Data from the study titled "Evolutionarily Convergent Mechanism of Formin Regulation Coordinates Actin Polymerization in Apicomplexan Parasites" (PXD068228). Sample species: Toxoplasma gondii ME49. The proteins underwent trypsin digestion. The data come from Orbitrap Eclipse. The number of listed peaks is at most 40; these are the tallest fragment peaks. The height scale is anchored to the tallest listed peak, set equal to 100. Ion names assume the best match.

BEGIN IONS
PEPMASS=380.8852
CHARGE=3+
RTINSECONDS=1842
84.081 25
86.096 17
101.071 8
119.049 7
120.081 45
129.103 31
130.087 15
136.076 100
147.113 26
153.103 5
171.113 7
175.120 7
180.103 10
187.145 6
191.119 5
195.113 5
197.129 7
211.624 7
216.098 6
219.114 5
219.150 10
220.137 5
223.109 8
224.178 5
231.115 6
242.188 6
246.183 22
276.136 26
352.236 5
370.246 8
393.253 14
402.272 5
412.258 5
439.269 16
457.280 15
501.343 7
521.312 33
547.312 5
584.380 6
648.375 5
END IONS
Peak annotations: 147.113: y1 +K, 246.183: y2 +V, 393.253: y3 +F, 197.129: y3^2+, 521.312: y5 +GA, 242.188: b2 +KL, 370.246: b3 +Q, 457.280: b4 +S, 129.103: y1-H2O, 130.087: y1-NH3, 224.178: b2-H2O, 352.236: b3-H2O, 439.269: b4-H2O, 220.137: b4-H2O^2+, 191.119: int AF-CO, 216.098: int QS, 219.114: int AF, 276.136: int GAF, 84.081: Imm-K-NH3, 86.096: Imm-L/I, 101.071: Imm-Q, 120.081: Imm-F, 136.076: Imm-Y
Match: KLQSYGAFVK [very high, 99%]
Modified residues: none | Calculated monoisotopic mass: 1139.6339 Da | Error: -0.1 ppm | Backbone bonds with an ion: 7 of 9 | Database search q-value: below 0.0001 | Species: Toxoplasma gondii | Order taken from the database: K1-L2, G6-A7